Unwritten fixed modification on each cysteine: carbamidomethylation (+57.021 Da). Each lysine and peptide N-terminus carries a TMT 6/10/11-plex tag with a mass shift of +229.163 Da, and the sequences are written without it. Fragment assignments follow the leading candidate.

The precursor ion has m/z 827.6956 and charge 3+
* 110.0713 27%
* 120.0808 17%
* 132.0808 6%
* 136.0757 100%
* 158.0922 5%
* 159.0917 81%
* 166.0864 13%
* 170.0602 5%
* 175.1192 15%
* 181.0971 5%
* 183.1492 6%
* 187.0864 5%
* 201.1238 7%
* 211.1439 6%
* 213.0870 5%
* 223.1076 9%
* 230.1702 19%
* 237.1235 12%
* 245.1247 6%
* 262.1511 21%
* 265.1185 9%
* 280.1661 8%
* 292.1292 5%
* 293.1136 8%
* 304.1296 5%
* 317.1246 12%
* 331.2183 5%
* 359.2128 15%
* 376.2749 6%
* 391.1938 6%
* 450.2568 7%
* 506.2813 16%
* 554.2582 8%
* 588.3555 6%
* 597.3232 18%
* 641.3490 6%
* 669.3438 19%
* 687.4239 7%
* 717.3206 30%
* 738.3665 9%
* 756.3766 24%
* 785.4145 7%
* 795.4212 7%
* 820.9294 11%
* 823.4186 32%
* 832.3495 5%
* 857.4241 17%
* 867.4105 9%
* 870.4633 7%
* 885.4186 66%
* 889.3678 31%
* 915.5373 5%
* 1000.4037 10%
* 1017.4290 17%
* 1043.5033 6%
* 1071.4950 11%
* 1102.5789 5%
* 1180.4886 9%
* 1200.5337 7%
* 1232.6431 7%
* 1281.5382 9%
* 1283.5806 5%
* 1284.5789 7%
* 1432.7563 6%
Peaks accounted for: 175.1192 is y1+, 262.1511 is y2+, 391.1938 is y3+, 554.2582 is y4+, 717.3206 is y5+, 832.3495 is y6+, 889.3678 is y7+, 1017.4290 is y8+, 1180.4886 is y9+, 1281.5382 is y10+, 359.2128 is b1+, 506.2813 is b2+, 669.3438 is b3+, 756.3766 is b4+, 885.4186 is b5+, 1071.4950 is b6+, 1200.5337 is b7+, 158.0922 is y1-NH3+, 245.1247 is y2-NH3+, 1000.4037 is y8-NH3+, 738.3665 is b4-H2O+, 867.4105 is b5-H2O+, 1283.5806 is b8-H2O+, 331.2183 is a1+, 641.3490 is a3+, 857.4241 is a5+, 1043.5033 is a6+, 237.1235 is int(TY-CO), 265.1185 is int(TY), 292.1292 is int(YQ), 293.1136 is int(YE), 120.0808 is Imm-F, 136.0757 is Imm-Y, 159.0917 is Imm-W, 230.1702 is tag ion, 1284.5789 is b8-H2O+ M+1
Peptide matches: {"EFYSEWETYQGDYYESR": "very strong, 99%"}
Modifications: only the fixed ones; Chemical formula: C111[13C]4H150N23[15N]O38; Precursor error: +0.1 ppm; Matched intensity: 72%; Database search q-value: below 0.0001; Source protein: Msx2-interacting protein (SPEN, Q96T58); Residues: 656-672

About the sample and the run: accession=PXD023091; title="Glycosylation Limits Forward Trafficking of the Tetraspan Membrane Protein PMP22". The sample originates from Homo sapiens. Conditions of this sample: strain: HEK293; material: cell lysate; treatment: anti-myc co-immunoprecipitation (PMP22 bait); extract: anti-myc immunoprecipitate; method: TMT 6-plex, MudPIT LC-MS/MS. Proteins were digested with trypsin. Fragmentation | HCD.